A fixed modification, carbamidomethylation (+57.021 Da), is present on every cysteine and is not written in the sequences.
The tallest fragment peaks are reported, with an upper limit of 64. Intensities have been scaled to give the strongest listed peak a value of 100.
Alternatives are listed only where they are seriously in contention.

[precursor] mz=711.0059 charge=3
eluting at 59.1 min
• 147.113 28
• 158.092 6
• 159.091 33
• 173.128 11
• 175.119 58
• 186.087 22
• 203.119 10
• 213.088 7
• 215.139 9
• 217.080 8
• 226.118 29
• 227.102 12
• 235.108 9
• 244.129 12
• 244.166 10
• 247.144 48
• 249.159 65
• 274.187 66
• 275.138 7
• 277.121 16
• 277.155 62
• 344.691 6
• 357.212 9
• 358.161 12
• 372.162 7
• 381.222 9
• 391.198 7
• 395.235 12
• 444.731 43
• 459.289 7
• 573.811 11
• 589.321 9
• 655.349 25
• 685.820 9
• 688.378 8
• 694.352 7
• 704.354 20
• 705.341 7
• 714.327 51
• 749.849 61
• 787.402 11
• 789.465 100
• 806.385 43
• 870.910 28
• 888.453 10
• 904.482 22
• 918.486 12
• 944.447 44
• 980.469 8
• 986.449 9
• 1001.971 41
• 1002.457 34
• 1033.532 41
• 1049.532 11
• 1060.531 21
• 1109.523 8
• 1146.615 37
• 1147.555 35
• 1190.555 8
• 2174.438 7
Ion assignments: 175.119 = y1 +R, 274.187 = y2 +V, 688.378 = y5 +REE, 344.691 = y5++, 888.453 = y7 +AE, 444.731 = y7++, 685.820 = y11++, 714.327 = y12++ +G, 749.849 = y13++ +A, 806.385 = y14++ +L, 870.910 = y15++ +E, 944.447 = y16++ +F, 1001.971 = y17++ +D, 244.129 = b2 +KD, 391.198 = b3 +F, 704.354 = b6 +ELA, 158.092 = y1-NH3, 986.449 = y8-NH3, 1190.555 = y10-NH3, 226.118 = b2-H2O, 227.102 = b2-NH3, 705.341 = prec-NH3+++, 358.161 = internal-EEV
Top hit: KDFELAGYGFDAEREEVR
Estimated confidence: 0.99
Chemical formula: C94H139N25O32
Precursor mass error: -2.8 ppm
Share of listed intensity explained: 43%
Bonds covered: 11 of 17
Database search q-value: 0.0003
Source protein: Beta-ureidopropionase (DPMN_001585, A0A9D4RQZ1)
Residues: 49-66
Protein's organism: Dreissena polymorpha
Precursor neutral mass: 2129.996 Da

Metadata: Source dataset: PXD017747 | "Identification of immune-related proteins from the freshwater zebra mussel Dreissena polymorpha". Source organism: Dreissena polymorpha. Digestion protease: trypsin. The data come from Q Exactive HF.